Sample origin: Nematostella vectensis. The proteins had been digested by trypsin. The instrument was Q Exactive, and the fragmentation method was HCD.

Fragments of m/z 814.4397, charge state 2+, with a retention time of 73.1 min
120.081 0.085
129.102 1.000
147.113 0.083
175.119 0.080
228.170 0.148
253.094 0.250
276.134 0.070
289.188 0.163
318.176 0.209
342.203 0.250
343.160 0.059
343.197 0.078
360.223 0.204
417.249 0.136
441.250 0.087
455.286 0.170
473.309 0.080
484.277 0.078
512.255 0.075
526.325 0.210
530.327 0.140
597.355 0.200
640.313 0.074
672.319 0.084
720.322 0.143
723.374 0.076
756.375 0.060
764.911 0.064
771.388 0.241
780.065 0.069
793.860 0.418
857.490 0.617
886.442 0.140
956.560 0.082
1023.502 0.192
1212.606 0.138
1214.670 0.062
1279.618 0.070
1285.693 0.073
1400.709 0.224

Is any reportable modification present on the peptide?
None to report.

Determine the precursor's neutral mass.
Using (m/z − 1.00728) × 2, the mass is 1626.865 Da.

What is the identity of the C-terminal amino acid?
K (lysine).

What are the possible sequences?
VKDAEEVPMVLVGNK
Confidence in the match: 0.99

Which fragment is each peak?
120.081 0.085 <?>
129.102 1.000 <y1-H2O+>
147.113 0.083 <y1+>
175.119 0.080 <?>
228.170 0.148 <b2+>
253.094 0.250 <?>
276.134 0.070 <?>
289.188 0.163 <?>
318.176 0.209 <y3+>
342.203 0.250 <?>
343.160 0.059 <?>
343.197 0.078 <b3+>
360.223 0.204 <?>
417.249 0.136 <y4+>
441.250 0.087 <internal-PMVL>
455.286 0.170 <?>
473.309 0.080 <?>
484.277 0.078 <?>
512.255 0.075 <?>
526.325 0.210 <?>
530.327 0.140 <y5+>
597.355 0.200 <?>
640.313 0.074 <?>
672.319 0.084 <b6+>
720.322 0.143 <?>
723.374 0.076 <?>
756.375 0.060 <?>
764.911 0.064 <y14++>
771.388 0.241 <b7+>
780.065 0.069 <?>
793.860 0.418 <?>
857.490 0.617 <y8+>
886.442 0.140 <?>
956.560 0.082 <y9+>
1023.502 0.192 <?>
1212.606 0.138 <?>
1214.670 0.062 <?>
1279.618 0.070 <?>
1285.693 0.073 <y12+>
1400.709 0.224 <y13+>

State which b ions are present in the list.
b2, b3, b6 and b7.